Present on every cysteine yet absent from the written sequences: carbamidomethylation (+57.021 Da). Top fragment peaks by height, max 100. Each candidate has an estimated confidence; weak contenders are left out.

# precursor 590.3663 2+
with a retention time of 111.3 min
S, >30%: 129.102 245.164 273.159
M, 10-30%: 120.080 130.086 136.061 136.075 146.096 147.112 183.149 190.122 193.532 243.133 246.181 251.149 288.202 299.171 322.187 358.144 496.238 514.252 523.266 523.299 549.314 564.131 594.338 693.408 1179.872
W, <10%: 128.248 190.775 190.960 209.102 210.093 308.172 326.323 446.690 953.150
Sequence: [Delta:H(2)C(2)]-FVLHAVQLVK
How sure: 85%
Close rivals: other [15%]
Mods: an acetaldehyde adduct on the N-terminus
Precursor error: +0.4 ppm
Bonds covered: 6 of 9
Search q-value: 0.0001
Protein match: Tripeptidyl-peptidase 2 (TPP2, P29144)
Species: Homo sapiens
Order taken from the database: F1-V2, L3-H4, Q7-L8
Assigned peaks: 120.080 (immonium F) | 129.102 (y1-H2O) | 130.086 (y1-NH3) | 146.096 (a1) | 147.112 (y1) | 209.102 (internal HA) | 245.164 (a2) | 246.181 (y2) | 251.149 (internal LH) | 273.159 (b2) | 299.171 (internal AVQ) | 308.172 (internal HAV) | 322.187 (internal LHA) | 523.299 (b4) | 594.338 (b5) | 693.408 (b6)

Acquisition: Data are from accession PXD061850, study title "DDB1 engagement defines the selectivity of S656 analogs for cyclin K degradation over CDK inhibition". The sample under study is from Homo sapiens. Experimental condition: strain: OCI-AML5; material: cells. Enzymatic digestion was performed using trypsin. How were the spectra acquired? On Q Exactive HF, using HCD.